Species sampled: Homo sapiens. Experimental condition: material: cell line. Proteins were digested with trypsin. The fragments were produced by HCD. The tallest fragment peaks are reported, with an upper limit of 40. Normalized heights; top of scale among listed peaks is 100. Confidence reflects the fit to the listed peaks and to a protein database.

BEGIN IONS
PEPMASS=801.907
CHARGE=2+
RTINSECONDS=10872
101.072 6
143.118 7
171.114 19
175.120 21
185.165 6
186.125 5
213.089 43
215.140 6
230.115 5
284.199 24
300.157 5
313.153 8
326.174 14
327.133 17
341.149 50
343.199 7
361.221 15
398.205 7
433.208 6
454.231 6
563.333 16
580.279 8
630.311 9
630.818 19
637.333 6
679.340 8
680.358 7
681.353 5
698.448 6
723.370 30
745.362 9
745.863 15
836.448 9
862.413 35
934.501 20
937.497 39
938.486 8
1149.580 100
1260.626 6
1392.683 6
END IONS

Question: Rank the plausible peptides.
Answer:
  IPDQPDTLC(cam)FQIR 99%

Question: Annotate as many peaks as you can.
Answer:
y1	175.120
y4	563.333
y5	723.370
y6	836.448
y7	937.497
y9	1149.580
y12++	745.362
b3	326.174
b4	454.231
y10-H2O++	630.311
PD internal	213.089
TL internal	215.140
PDQ internal	341.149
imm(Q)	101.072
y12++ isotope	745.863

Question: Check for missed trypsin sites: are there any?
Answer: None present.

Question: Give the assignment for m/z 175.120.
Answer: m/z 175.120 is y1: the last residue (R), charge 1+.